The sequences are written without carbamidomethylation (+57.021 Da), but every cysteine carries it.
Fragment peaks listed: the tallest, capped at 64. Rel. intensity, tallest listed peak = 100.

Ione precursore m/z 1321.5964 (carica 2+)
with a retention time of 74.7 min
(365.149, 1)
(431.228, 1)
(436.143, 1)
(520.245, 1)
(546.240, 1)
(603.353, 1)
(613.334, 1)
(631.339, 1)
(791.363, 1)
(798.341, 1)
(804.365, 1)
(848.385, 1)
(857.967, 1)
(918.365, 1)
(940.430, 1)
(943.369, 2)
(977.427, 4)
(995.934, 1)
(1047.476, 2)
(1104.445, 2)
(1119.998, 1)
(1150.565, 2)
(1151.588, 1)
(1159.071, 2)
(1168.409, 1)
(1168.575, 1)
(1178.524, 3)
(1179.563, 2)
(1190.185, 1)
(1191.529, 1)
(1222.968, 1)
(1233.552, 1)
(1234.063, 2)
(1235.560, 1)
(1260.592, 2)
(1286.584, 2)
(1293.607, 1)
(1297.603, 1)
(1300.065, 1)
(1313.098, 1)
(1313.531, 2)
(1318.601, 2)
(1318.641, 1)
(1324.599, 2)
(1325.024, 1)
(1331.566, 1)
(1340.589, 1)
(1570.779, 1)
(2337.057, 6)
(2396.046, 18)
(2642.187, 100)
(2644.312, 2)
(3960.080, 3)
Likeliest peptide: FVPSSLCGEPDIHVDANGIDNVESA (confidence 90%)
Mods: only the fixed ones
Formula: C112H172N30O42S
Calculated mass: 2641.1966 Da
Bond coverage: 10 of 24
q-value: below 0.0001
Protein match: Glycerophosphocholine phosphodiesterase GPCPD1 (GPCPD1, A0A3Q1N041)
Organism: Bos taurus
Precursor neutral mass: 2641.178 Da
Order taken from the database: F1-V2, P3-S4, S5-L6, P10-I12, H13-N17, G18-V22, S24-A25
Assigned peaks: y8+ at 804.365, y13+ at 1340.589, y23+ at 2396.046, b4+ at 431.228, b6+ at 631.339, b7+ at 791.363, b8+ at 848.385, b9+ at 977.427, b22+ at 2337.057, b23++ at 1233.552, b6-H2O+ at 613.334, parent+ at 2642.187, b23++ isotope at 1234.063

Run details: Derived from Bos taurus. Sample conditions: strain: Holstein (donor dams); material: pooled embryos; setting: developed in vivo; time: blastocyst. Peptides were produced with trypsin as the protease. Instrument: timsTOF Pro.